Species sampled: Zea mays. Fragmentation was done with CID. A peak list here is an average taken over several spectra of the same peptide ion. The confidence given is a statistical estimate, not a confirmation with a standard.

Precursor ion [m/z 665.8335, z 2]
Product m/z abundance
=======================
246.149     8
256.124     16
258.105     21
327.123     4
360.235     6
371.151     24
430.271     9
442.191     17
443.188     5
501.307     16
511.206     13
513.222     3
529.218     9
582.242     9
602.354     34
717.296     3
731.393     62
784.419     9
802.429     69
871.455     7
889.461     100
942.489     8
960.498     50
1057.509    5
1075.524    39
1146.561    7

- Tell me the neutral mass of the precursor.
  Using (m/z − 1.00728) × 2, the mass is 1329.652 Da.

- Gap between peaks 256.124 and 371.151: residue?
  The residue matching the gap of 115.027 is aspartate (D), residue mass 115.027.

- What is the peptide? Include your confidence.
  #1 (ac)-AAADASAETAAIAR, 99%

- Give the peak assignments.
  246.149: y2 | 256.124: b3 | 258.105: internal AAD | 371.151: b4 | 430.271: y4 | 442.191: b5 | 443.188: b5 iso1 | 501.307: y5 | 511.206: b6-H2O | 529.218: b6 | 582.242: b7-H2O | 602.354: y6 | 731.393: y7 | 784.419: y8-H2O | 802.429: y8 | 871.455: y9-H2O | 889.461: y9 | 942.489: y10-H2O | 960.498: y10 | 1057.509: y11-H2O | 1075.524: y11 | 1146.561: y12

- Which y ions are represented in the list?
  y2, y4, y5, y6, y7, y8, y9, y10, y11 and y12.

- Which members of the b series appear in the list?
  b3, b4, b5 and b6.